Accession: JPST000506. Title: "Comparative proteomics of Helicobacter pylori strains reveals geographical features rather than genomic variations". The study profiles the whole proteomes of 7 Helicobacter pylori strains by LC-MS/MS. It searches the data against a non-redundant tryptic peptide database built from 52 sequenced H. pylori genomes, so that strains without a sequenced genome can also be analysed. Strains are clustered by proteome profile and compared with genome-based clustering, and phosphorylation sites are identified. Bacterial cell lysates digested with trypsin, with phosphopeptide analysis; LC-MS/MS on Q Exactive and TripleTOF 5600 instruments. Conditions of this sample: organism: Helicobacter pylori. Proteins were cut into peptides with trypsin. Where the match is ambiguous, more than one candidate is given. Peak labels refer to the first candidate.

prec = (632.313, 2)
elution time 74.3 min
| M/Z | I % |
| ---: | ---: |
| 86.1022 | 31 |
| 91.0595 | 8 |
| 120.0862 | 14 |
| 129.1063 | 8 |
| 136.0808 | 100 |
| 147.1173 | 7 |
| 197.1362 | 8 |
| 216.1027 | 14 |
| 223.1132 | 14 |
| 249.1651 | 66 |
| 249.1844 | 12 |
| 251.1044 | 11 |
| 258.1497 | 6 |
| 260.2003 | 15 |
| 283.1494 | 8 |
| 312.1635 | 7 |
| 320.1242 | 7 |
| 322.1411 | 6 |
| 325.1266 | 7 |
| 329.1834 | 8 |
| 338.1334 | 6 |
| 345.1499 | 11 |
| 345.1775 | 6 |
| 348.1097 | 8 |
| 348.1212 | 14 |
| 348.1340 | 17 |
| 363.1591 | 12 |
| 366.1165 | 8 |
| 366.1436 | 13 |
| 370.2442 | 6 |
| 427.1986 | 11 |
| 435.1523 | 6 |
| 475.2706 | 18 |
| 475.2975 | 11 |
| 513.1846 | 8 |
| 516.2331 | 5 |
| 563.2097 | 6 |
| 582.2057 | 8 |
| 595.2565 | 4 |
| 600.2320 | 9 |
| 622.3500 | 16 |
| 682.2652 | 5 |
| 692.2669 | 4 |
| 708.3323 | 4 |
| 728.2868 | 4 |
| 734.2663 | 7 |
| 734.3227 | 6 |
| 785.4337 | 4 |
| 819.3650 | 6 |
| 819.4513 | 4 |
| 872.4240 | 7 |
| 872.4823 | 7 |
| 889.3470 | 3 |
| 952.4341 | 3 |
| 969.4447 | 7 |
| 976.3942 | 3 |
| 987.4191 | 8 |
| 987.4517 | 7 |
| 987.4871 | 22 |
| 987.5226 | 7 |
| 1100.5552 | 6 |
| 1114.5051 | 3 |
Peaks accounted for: 147.12 y1 | 260.20 y2 | 475.30 y4 | 622.35 y5 | 785.43 y6 | 872.42 y7 | 987.49 y8 | 1100.56 y9 | 129.11 y1-H2O | 370.24 y3-H2O | 969.44 y8-H2O | 987.42 b8-NH3 | 136.08 a1 | 249.17 a2 | 329.18 int SQI
Assignment: YIDSYFSQIK
P(correct): 99%
Modified residues: none | Theoretical neutral mass: 1262.6183 Da | Cleavages seen: 8 of 9 | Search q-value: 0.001 | Protein's organism: Helicobacter pylori | Precursor neutral mass: 1262.611 Da | Residues the ladder does not order: S7-Q8